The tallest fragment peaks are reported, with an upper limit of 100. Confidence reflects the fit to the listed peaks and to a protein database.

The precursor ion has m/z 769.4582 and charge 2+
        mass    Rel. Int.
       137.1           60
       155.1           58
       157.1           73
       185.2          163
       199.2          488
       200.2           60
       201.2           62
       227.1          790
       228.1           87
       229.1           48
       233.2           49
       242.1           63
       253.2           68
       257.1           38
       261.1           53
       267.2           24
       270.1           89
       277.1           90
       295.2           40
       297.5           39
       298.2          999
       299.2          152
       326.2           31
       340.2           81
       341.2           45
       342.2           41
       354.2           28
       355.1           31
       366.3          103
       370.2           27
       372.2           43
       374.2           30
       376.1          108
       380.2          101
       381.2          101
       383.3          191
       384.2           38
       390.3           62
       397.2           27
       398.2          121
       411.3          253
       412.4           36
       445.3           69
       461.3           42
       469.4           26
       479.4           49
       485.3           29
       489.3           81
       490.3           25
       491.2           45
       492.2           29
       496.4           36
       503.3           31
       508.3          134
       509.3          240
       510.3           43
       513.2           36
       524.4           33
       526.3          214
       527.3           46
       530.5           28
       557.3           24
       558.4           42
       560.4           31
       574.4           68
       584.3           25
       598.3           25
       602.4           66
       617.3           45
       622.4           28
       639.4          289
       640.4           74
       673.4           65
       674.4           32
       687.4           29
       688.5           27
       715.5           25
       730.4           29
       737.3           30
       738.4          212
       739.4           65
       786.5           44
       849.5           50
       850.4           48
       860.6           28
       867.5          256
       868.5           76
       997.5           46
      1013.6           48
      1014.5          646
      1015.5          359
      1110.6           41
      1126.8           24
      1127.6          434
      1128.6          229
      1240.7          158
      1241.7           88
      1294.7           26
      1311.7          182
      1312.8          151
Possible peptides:
1. LLALLFEVLQQDK(+8.01) [0.99]
Mods: a heavy SILAC label on K13; Elemental formula: C66[13C]6H120N14[15N]2O20; Theoretical neutral mass: 1536.9007 Da; Error: +0.8 ppm; Cleavages seen: 11 of 12; Source protein: Transportin-3 (TNPO3, Q9Y5L0); Species: Homo sapiens; Residues the ladder does not order: none
Labelled peaks:
137.1 → y1-H2O
155.1 → y1
199.2 → a2
227.1 → b2
253.2 → y2-NH3
270.1 → y2
298.2 → b3
380.2 → y3-H2O
383.3 → a4
398.2 → y3
411.3 → b4
412.4 → b4 isotope
496.4 → a5
509.3 → y4-NH3
510.3 → y4-NH3 isotope
524.4 → b5
526.3 → y4
527.3 → y4 isotope
622.4 → y5-NH3
639.4 → y5
640.4 → y5 isotope
738.4 → y6
739.4 → y6 isotope
849.5 → y7-H2O
867.5 → y7
868.5 → y7 isotope
997.5 → y8-NH3
1014.5 → y8
1015.5 → y8 isotope
1110.6 → y9-NH3
1127.6 → y9
1128.6 → y9 isotope
1240.7 → y10
1241.7 → y10 isotope
1294.7 → y11-NH3
1311.7 → y11
1312.8 → y11 isotope

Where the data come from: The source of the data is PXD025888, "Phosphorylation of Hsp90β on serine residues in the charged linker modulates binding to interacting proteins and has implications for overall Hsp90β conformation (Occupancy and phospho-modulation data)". The sample was sourced from Homo sapiens. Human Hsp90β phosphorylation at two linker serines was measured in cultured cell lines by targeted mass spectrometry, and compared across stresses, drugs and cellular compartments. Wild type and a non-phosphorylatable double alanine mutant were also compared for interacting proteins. Instrument used: Orbitrap Fusion. The fragment scans are low resolution (about ±0.5 m/z).